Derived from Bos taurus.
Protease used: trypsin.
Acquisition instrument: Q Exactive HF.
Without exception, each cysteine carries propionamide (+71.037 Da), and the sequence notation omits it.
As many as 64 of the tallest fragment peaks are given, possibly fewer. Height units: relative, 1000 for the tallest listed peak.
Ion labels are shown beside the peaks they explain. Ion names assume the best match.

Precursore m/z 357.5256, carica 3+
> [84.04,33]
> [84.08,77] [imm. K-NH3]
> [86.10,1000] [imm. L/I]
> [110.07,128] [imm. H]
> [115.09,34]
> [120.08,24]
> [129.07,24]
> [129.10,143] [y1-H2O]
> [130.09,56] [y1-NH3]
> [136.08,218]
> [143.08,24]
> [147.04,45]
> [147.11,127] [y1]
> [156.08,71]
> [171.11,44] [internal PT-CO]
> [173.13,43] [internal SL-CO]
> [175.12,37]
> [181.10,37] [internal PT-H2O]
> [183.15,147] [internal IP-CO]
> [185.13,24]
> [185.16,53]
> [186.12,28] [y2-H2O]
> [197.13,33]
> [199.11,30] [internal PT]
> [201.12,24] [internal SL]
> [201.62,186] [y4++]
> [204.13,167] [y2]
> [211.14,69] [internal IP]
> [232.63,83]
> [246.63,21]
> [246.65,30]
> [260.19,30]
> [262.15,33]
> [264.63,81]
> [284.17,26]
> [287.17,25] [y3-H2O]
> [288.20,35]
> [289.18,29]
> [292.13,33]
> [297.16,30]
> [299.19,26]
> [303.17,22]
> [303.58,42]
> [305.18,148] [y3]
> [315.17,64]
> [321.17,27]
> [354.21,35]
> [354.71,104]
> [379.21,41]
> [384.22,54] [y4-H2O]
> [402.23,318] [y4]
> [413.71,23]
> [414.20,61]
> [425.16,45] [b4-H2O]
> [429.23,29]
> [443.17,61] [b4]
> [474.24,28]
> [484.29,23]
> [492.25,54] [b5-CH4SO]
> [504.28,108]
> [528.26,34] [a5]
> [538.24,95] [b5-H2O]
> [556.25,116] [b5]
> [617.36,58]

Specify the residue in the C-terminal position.
That is lysine (K).

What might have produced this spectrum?
#1 M(+15.99)AHSLIPTGK (0.99)

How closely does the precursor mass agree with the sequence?
m/z (calc) = 357.5269; error = -3.8 ppm.

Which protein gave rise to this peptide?
Lipopolysaccharide-responsive and beige-like anchor protein (LRBA, A0A3Q1MGD3), residues 1474 to 1483.